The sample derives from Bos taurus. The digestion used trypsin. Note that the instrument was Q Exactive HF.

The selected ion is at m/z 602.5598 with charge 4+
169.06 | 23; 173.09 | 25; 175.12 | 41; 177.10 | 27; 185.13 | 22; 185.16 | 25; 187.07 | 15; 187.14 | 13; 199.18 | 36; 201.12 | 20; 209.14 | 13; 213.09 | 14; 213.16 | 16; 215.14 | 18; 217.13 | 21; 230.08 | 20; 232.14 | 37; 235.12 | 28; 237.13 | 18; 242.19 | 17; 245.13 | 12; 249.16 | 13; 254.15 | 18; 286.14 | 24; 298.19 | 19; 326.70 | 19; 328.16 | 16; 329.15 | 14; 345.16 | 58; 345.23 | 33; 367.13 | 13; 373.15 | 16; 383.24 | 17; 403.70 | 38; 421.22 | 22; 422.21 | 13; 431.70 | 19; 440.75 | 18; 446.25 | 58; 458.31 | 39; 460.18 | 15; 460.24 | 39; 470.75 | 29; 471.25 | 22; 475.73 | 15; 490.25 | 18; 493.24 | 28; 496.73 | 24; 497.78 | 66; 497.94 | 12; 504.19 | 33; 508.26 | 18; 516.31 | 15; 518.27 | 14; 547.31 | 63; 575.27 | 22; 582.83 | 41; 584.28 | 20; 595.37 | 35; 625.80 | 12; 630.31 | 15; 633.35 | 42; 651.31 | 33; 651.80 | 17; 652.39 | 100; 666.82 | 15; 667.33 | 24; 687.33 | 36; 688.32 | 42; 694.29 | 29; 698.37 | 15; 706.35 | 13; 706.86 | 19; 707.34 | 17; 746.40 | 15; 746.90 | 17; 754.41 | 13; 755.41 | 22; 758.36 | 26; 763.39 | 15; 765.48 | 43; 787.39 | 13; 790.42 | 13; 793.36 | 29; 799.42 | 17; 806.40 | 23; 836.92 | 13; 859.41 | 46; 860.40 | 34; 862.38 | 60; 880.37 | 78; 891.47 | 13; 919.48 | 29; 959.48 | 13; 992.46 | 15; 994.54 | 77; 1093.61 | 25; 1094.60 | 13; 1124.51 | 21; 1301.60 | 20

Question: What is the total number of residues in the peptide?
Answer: Residue count: 23.

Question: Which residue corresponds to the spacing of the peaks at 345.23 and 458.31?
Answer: The spacing of 113.08 matches leucine or isoleucine (L/I), whose residue mass is 113.08.

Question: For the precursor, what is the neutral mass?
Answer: Take the m/z, subtract 1.00728, multiply what remains by 4, and you get 2406.210 Da.

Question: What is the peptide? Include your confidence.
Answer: {"EGGFSPHVSPFTAVNDLGHLLGR": "99%"}

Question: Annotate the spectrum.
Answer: 169.06 = b2-18 | 175.12 = y1 | 187.07 = b2 | 232.14 = y2 | 286.14 = int DLG | 298.19 = y5^2+ | 326.70 = y6^2+ | 329.15 = int VND | 345.23 = y3 | 373.15 = b4-18 | 383.24 = y7^2+ | 421.22 = int SPHV | 440.75 = y8^2+ | 458.31 = y4 | 460.18 = b5-18 | 497.78 = y9^2+ | 518.27 = int PHVSP | 547.31 = y10^2+ | 582.83 = y11^2+ | 595.37 = y5 | 633.35 = y12^2+ | 652.39 = y6 | 694.29 = b7-18 | 698.37 = y13-17^2+ | 707.34 = b14^2+ | 746.40 = y14-18^2+ | 746.90 = y14-17^2+ | 755.41 = y14^2+ | 765.48 = y7 | 790.42 = y15-17^2+ | 793.36 = b8-18 | 994.54 = y9 | 1093.61 = y10 | 1124.51 = b11-18

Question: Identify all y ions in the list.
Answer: y1, y2, y3, y4, y5, y6, y7, y8, y9, y10, y11, y12 and y14.

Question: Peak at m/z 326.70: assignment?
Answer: The m/z 326.70 peak is y6^2+, meaning the last 6 residues (GHLLGR), charge 2+.

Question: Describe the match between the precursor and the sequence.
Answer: Expected m/z 602.5593; deviation +0.9 ppm.